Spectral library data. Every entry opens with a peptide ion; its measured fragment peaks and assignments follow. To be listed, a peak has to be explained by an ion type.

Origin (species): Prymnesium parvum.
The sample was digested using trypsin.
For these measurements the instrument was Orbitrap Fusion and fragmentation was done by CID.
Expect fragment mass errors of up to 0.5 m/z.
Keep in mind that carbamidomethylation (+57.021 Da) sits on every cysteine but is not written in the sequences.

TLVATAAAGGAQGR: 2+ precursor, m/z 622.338
232.13 24 y2
360.21 36 y3
385.15 5 b4
431.18 28 y4
432.17 10 y4 iso1
486.20 7 b5
488.32 63 y5
489.18 22 y5 iso1
515.26 6 y12++
539.33 11 b6-H2O
545.28 100 y6
557.32 24 b6
610.39 22 b7-H2O
613.47 8 precursor-H2O++
616.34 35 y7
681.41 26 b8-H2O
687.36 35 y8
699.53 43 b8
738.39 9 b9-H2O
756.35 13 b9
758.42 21 y9
859.48 11 y10
1029.56 8 y12
Confidence: high

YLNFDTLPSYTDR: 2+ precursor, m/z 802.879
249.26 4 a2
277.26 5 b2
290.20 2 y2
391.17 15 y3 or b3
510.25 4 a4
538.35 3 b4
641.34 4 y5
653.30 10 b5
664.85 2 y11++
720.39 4 y6-H2O
736.30 3 b6-H2O
737.36 6 b6-NH3
738.35 100 y6
754.39 5 b6
833.38 8 y7-H2O
849.41 8 b7-H2O
850.41 27 b7-NH3
851.46 36 y7
852.48 20 y7 iso1
867.49 23 b7
952.54 11 y8
1067.48 13 y9
Confidence: high

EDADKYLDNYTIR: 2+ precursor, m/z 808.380
245.10 7 b2
413.11 6 b4-H2O
559.39 7 b5
650.95 14 y10++
666.39 55 y5
667.43 18 y5 iso1
686.29 25 y11++
722.37 10 b6
744.33 35 y12++
763.45 10 y6-H2O
781.49 17 y6
799.42 100 precursor-H2O++
877.53 8 y7-NH3
894.51 55 y7
895.38 24 y7 iso1
932.43 14 b8-H2O
950.36 27 b8
1057.53 52 y8
1058.50 14 y8 iso1
1185.66 5 y9
Confidence: high